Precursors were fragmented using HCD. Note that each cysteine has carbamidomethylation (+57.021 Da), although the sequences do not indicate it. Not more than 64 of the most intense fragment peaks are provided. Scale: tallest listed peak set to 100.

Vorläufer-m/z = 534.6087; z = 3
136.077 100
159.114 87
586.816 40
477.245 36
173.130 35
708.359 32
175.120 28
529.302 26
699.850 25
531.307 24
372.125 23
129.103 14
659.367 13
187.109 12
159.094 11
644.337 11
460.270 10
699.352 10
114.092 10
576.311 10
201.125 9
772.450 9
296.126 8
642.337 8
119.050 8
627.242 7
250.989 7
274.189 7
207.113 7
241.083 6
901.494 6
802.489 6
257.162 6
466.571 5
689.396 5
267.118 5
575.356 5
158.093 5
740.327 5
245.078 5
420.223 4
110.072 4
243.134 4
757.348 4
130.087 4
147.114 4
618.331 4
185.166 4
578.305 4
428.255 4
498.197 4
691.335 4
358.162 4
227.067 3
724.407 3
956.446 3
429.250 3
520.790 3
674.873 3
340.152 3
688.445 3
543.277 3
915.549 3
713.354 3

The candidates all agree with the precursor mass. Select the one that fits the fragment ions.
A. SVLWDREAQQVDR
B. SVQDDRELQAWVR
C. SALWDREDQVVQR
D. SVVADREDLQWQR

SVQDDRELQAWVR, option B. Counting the matched b and y ions gives 4 for A, 11 for B, 1 for C and 3 for D.

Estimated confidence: very high, 99%
Peaks accounted for: 159.114 a(2); 586.816 y(9)(2+); 708.359 y(11)(2+); 175.120 y(1); 529.302 y(8)(2+); 699.850 y(11)-NH3(2+); 531.307 y(4); 659.367 y(5); 187.109 b(2); 159.094 immonium W; 460.270 y(3); 699.352 y(11)-H2O(2+); 772.450 y(6); 642.337 y(5)-NH3; 274.189 y(2); 901.494 y(7); 257.162 y(2)-NH3; 158.093 y(1)-NH3; 243.134 int EL; 578.305 y(9)-NH3(2+); 520.790 y(8)-NH3(2+)